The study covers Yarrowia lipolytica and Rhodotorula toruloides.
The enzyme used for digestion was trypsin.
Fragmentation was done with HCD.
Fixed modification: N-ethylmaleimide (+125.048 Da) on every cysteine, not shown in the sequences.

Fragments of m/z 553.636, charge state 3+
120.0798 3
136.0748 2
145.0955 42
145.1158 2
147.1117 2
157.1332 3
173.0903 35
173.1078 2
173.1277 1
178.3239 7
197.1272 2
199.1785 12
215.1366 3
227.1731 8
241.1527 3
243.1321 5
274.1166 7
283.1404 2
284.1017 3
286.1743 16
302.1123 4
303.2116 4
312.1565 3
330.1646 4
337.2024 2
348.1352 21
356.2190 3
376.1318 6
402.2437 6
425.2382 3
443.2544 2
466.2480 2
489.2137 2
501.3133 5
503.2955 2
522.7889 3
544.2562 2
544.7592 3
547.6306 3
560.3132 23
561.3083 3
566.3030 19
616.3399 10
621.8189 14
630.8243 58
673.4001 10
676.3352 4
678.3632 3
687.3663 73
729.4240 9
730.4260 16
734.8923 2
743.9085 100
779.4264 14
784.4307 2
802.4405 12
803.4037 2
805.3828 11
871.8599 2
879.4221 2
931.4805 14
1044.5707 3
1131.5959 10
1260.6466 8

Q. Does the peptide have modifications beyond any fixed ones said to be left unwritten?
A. No, there is none to report.

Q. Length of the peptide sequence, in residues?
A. It contains 15 residues.

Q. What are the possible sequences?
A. TALLESLEEIGAERK
Est. probability: 0.99

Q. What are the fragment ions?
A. y13^2 743.91 | y12^2 687.37 | y11^2 630.82 | a2 145.10 | b2 173.09 | y5 560.31 | y10^2 566.30 | b3 286.17 | y8 931.48 | y11-H2O^2 621.82 | y14^2 779.43 | int(LL-CO) 199.18 | y7 802.44 | y6 673.40 | y10 1131.60 | y11 1260.65 | int(LL) 227.17 | int(LE) 243.13 | int(LES) 330.16 | y2 303.21 | y9^2 522.79 | y9 1044.57 | int(LES-H2O) 312.16 | precursor-H2O^3 547.63 | int(LLE) 356.22 | y12-H2O^2 678.36 | int(LE-CO) 215.14 | y4 503.30 | y7-H2O 784.43 | y6^2 337.20 | y8^2 466.25 | y13-H2O^2 734.89 | y1 147.11
Probable co-eluting peptide: CFLDVGVAR/2 at m/z 552.78, with b2 376.13 | y4 402.24 | b3 489.21 | y5 501.31 | y6 616.34 | y7 729.42